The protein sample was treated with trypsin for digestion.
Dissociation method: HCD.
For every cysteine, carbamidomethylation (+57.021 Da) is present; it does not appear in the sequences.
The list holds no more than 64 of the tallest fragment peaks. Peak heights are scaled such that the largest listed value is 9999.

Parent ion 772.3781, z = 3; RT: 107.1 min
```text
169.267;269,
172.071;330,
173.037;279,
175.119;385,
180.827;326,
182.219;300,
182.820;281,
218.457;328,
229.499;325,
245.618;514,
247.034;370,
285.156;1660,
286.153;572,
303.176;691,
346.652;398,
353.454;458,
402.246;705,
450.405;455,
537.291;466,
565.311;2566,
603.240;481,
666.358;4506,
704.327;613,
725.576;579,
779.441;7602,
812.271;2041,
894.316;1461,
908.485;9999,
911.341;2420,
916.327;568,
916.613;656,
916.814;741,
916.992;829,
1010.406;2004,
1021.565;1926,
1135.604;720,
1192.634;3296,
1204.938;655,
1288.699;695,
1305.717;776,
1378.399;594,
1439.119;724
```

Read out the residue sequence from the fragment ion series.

A neutral mass of 2314.112 Da follows from the precursor at m/z 772.3781 with charge 3+.

y ladder (C-terminus first), start = water + proton (19.018):
y1 175.119: +156.101 = R
y2 303.176: +128.057 = Q
y3 402.246: +99.070 = V
y4 565.311: +163.065 = Y
y5 666.358: +101.047 = T
y6 779.441: +113.083 = L/I
y7 908.485: +129.044 = E
y8 1021.565: +113.080 = L/I
y9 1135.604: +114.039 = N
y10 1192.634: +57.030 = G
y11 1305.717: +113.083 = L/I
Mass difference, last y ion to MH+: 1009.40 = a gap (residues unknown)

b ladder from the N-terminus, baseline proton = 1.007:
b 812.271: +811.264 = a gap (residues unknown)
b 911.341: +99.070 = V
b 1010.406: +99.065 = V

Partial sequence: [811.264]VVLGNLELTYVQR. Any L could be I.

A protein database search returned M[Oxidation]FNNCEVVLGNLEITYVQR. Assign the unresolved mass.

811.264 Da is M[Oxidation]FNNC[Carbamidomethyl]E, whose residues add up to 811.263.
The peptide's calculated mass is 2314.109 Da.

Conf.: 99%
Matched peaks: 908.485 [y7], 779.441 [y6], 666.358 [y5], 1192.634 [y10], 565.311 [y4], 911.341 [b7], 812.271 [b6], 1010.406 [b8], 1021.565 [y8], 285.156 [internal-LGN], 894.316 [b7-NH3], 1305.717 [y11], 1135.604 [y9], 402.246 [y3], 1288.699 [y11-NH3], 303.176 [y2], 286.153 [y2-NH3], 175.119 [y1], 172.071 [internal-GN]